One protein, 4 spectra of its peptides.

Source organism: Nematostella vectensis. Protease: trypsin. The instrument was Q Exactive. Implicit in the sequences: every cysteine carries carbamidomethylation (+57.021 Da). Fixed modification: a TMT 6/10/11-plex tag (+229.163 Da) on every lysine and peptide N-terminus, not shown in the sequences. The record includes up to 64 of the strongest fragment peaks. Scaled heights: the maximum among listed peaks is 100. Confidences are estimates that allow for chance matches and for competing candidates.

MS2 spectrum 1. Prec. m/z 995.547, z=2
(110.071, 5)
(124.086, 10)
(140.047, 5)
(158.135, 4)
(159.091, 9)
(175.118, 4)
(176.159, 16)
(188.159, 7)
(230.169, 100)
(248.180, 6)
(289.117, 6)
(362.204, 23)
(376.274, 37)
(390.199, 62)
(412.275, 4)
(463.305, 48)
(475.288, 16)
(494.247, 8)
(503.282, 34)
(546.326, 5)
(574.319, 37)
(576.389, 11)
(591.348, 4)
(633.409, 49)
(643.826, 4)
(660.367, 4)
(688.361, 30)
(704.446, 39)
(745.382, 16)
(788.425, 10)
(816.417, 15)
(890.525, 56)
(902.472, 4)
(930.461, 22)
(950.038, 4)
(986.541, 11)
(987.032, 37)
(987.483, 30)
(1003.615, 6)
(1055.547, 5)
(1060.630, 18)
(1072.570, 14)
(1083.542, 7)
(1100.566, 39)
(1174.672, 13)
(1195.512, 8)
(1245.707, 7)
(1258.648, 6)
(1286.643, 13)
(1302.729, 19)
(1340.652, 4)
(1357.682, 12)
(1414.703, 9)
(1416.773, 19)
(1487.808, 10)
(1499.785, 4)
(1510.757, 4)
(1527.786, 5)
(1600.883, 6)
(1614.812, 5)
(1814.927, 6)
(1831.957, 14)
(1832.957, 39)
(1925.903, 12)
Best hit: CLANGANGIWAGLSK, 99%
What each peak is: immonium W at 159.091; intact tag at 230.169; a1 at 362.204; y1 at 376.274; b1 at 390.199; y2 at 463.305; a2 at 475.288; b2 at 503.282; a3 at 546.326; b3 at 574.319; y3 at 576.389; y4 at 633.409; a4 at 660.367; b4 at 688.361; y5 at 704.446; b5 at 745.382; a6 at 788.425; b6 at 816.417; y6 at 890.525; a7 at 902.472; b7 at 930.461; precursor-H2O²⁺ at 986.541; precursor-NH3²⁺ at 987.032; b8 at 987.483; y7 at 1003.615; y8 at 1060.630; a9 at 1072.570; b9-NH3 at 1083.542; b9 at 1100.566; y9 at 1174.672; y10 at 1245.707; a10 at 1258.648; b10 at 1286.643; y11 at 1302.729; b11-NH3 at 1340.652; b11 at 1357.682; b12 at 1414.703; y12 at 1416.773; y13 at 1487.808; a13 at 1499.785; b13-NH3 at 1510.757; b13 at 1527.786; y14 at 1600.883; b14 at 1614.812

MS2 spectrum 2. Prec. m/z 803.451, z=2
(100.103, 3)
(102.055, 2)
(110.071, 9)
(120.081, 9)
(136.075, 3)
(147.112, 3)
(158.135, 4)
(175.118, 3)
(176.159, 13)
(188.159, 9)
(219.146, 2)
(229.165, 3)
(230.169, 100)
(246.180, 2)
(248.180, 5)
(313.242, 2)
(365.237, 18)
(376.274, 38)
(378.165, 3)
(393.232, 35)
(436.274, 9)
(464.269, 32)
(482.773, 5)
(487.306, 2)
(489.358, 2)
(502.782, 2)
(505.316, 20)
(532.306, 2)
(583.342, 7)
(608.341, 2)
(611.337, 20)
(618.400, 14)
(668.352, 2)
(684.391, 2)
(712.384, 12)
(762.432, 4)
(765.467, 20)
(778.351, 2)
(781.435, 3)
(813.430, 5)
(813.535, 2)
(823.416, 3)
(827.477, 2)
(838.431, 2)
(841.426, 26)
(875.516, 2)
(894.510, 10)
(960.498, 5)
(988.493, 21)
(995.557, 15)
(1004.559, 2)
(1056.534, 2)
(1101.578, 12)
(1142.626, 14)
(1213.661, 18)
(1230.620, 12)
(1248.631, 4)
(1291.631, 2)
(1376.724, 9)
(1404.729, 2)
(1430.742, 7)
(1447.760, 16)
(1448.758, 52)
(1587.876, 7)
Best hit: YAFTEFLEK, 99%
What each peak is: immonium E at 102.055; immonium F at 120.081; immonium Y at 136.075; intact tag at 230.169; a1 at 365.237; y1 at 376.274; internal FTE at 378.165; b1 at 393.232; a2 at 436.274; b2 at 464.269; y2-H2O at 487.306; y2 at 505.316; a3 at 583.342; b3 at 611.337; y3 at 618.400; a4 at 684.391; b4 at 712.384; y4 at 765.467; a5 at 813.430; b5-H2O at 823.416; b5 at 841.426; y5 at 894.510; a6 at 960.498; b6 at 988.493; y6 at 995.557; b7 at 1101.578; y7 at 1142.626; y8 at 1213.661; b8 at 1230.620

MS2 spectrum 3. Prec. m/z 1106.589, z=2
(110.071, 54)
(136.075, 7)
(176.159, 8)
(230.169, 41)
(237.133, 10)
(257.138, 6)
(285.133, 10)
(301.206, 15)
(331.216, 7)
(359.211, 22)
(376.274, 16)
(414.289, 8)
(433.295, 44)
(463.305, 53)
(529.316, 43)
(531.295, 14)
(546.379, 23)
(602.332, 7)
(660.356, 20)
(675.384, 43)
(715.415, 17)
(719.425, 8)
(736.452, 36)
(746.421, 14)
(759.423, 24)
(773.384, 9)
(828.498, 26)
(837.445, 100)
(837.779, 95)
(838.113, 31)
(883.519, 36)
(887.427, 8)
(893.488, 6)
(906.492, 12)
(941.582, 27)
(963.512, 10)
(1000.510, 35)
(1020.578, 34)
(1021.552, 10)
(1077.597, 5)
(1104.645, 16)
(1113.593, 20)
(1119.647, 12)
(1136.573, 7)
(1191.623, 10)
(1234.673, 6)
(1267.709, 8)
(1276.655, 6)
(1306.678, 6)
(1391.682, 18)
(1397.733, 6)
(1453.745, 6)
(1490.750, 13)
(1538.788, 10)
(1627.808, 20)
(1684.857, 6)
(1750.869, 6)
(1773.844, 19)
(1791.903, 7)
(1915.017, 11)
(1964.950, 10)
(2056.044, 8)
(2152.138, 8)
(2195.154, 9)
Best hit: ALDMVFGIDQFAPDSK, 99%
What each peak is: intact tag at 230.169; b1 at 301.206; y1 at 376.274; b2 at 414.289; y2 at 463.305; b3 at 529.316; b4 at 660.356; y4 at 675.384; y5 at 746.421; b5 at 759.423; y6 at 893.488; b6 at 906.492; b7 at 963.512; y7 at 1021.552; y8 at 1136.573; b9 at 1191.623; y10 at 1306.678; y11 at 1453.745

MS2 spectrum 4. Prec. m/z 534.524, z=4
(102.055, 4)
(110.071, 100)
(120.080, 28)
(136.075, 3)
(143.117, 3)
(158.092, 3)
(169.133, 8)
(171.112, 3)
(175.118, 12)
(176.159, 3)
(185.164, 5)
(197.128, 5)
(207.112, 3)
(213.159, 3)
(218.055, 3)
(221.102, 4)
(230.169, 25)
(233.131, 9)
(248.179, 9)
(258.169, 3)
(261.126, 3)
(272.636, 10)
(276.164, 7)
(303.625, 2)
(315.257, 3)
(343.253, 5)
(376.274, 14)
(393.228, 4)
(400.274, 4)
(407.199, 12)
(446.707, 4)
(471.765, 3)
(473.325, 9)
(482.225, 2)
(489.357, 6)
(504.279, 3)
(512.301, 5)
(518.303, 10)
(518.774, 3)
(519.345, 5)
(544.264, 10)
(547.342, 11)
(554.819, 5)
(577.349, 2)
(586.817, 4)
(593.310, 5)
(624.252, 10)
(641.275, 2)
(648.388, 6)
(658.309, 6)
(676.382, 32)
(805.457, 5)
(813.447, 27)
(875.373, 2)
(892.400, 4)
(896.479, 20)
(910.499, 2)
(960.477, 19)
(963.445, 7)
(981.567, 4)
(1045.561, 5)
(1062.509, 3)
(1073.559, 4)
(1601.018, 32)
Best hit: IGFEHM(ox)IVASFNHMTR, 99%
What each peak is: immonium E at 102.055; immonium H at 110.071; immonium F at 120.080; internal VA-CO at 143.117; y1-NH3 at 158.092; internal VA at 171.112; y1 at 175.118; internal IV-CO at 185.164; internal IV at 213.159; intact tag at 230.169; internal M(ox)I-CO at 233.131; internal M(ox)I at 261.126; y4²⁺ at 272.636; y2 at 276.164; a1 at 315.257; b1 at 343.253; b2 at 400.274; y7²⁺ at 446.707; y8²⁺ at 482.225; a3 at 519.345; y4 at 544.264; b3 at 547.342; b8²⁺ at 586.817; y5-NH3 at 641.275; a4 at 648.388; y5 at 658.309; b4 at 676.382; b5 at 813.447; y7-NH3 at 875.373; y7 at 892.400; b6-CH4SO at 896.479; b6 at 960.477; y8 at 963.445; a7 at 1045.561; y9 at 1062.509; b7 at 1073.559

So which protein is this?
Uncharacterized protein (NEMVEDRAFT_v1g246312, A7SN52).

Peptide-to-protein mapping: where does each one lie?
IGFEHMIVASFNHMTR (64-79), YAFTEFLEK (99-107), CLANGANGIWAGLSK (266-280), ALDMVFGIDQFAPDSK (341-356).

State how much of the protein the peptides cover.
The peptides cover 56 of the 599 residues, i.e. 9%.